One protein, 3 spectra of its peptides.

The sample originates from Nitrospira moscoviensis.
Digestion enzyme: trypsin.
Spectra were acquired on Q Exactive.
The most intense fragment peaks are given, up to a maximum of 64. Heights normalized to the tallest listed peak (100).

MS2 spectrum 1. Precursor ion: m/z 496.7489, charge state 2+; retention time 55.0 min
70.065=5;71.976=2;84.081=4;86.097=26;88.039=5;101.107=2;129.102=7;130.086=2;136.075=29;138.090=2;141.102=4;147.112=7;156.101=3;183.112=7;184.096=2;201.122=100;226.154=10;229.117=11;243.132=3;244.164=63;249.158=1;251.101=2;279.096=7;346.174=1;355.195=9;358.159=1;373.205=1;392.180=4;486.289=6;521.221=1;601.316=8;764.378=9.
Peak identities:
| m/z | ion |
|---|---|
| 201.122 | a2 |
| 244.164 | y2 |
| 136.075 | imm. Y |
| 86.097 | imm. L/I |
| 229.117 | b2 |
| 226.154 | y2-H2O |
| 355.195 | y3-H2O |
| 764.378 | y6 |
| 601.316 | y5 |
| 129.102 | y1-H2O |
| 147.112 | y1 |
| 279.096 | int. YD |
| 486.289 | y4 |
| 88.039 | a1 |
| 70.065 | imm. P |
| 84.081 | imm. K-NH3 |
| 392.180 | b3 |
| 243.132 | int. LE |
| 130.086 | y1-NH3 |
| 251.101 | int. YD-CO |
| 101.107 | imm. K |
| 373.205 | y3 |
| 521.221 | int. YDLE |
| 358.159 | int. DLE |
Putative peptide: DLYDLEPK
How sure: confident, 99%
Other contenders: none found

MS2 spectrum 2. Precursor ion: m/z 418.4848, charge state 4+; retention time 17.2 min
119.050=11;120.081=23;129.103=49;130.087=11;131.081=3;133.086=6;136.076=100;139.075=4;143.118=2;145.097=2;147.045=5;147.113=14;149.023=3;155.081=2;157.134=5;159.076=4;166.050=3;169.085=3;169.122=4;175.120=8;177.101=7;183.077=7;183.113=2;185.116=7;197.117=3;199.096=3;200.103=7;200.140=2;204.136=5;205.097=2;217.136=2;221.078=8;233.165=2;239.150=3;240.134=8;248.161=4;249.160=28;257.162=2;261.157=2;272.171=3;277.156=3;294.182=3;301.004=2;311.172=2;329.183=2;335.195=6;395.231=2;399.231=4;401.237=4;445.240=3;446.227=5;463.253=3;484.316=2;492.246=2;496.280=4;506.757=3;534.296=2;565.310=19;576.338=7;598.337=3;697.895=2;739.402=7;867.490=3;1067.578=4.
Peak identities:
| m/z | ion |
|---|---|
| 136.076 | imm. Y |
| 129.103 | y1-H2O |
| 249.160 | a2 |
| 147.113 | y1 |
| 130.087 | y1-NH3 |
| 576.338 | y5 |
| 200.103 | int. AQ |
| 739.402 | y6 |
| 335.195 | y3 |
| 446.227 | y4-NH3 |
| 399.231 | y10³⁺ |
| 248.161 | y2 |
| 1067.578 | y9 |
| 598.337 | y10²⁺ |
| 867.490 | y7 |
| 277.156 | b2 |
| 463.253 | y4 |
| 445.240 | y4-H2O |
| 697.895 | y12²⁺ |
| 534.296 | y9²⁺ |
| 311.172 | int. KAE-H2O |
| 492.246 | int. AEKY |
| 200.140 | int. KA |
| 329.183 | int. KAE |
| 257.162 | int. QK |
Putative peptide: YIAQKAEKYLQSTK
How sure: confident, 99%
Other contenders: none found

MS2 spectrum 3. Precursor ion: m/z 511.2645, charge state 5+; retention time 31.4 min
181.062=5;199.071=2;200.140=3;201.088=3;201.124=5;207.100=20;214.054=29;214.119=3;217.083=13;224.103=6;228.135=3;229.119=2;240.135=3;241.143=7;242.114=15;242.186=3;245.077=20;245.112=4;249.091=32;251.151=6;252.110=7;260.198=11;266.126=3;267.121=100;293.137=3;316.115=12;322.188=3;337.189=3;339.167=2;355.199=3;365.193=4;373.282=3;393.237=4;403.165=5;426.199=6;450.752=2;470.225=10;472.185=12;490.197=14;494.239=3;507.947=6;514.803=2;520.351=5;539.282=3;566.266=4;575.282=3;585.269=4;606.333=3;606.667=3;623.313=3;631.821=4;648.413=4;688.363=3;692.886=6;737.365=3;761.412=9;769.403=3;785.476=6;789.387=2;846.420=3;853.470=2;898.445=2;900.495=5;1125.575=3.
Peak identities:
| m/z | ion |
|---|---|
| 249.091 | b2 |
| 242.114 | int. PGS |
| 490.197 | b5 |
| 472.185 | b5-H2O |
| 316.115 | int. DEA |
| 260.198 | y2 |
| 470.225 | int. PGSLD |
| 761.412 | y12²⁺ |
| 224.103 | int. PGS-H2O |
| 426.199 | b5-CH4SO |
| 785.476 | y6 |
| 692.886 | y11²⁺ |
| 507.947 | y12³⁺ |
| 900.495 | y7 |
| 520.351 | y4 |
| 403.165 | b4 |
| 365.193 | int. LHN |
| 393.237 | y6²⁺ |
| 585.269 | b6-H2O |
| 648.413 | y5 |
| 688.363 | y17³⁺ |
| 494.239 | int. HNLE |
| 373.282 | y3 |
| 539.282 | b6-CH4SO |
| 355.199 | int. PGSL |
| 242.186 | y2-H2O |
| 322.188 | int. ALH |
| 339.167 | b4-CH4SO |
| 514.803 | y8²⁺ |
| 853.470 | y14²⁺ |
| 450.752 | y7²⁺ |
Putative peptide: TM(ox)PGSLDEALHNLEKDHQFLLK
How sure: confident, 99%
Other contenders: none found

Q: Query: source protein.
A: Glutamine synthetase (glnA, A0A0K2G9R8).

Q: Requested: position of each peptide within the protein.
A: YIAQKAEKYLQSTK (107-120), DLYDLEPK (395-402), TMPGSLDEALHNLEKDHQFLLK (409-430).

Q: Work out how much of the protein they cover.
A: They cover 44 of 469 residues (9%).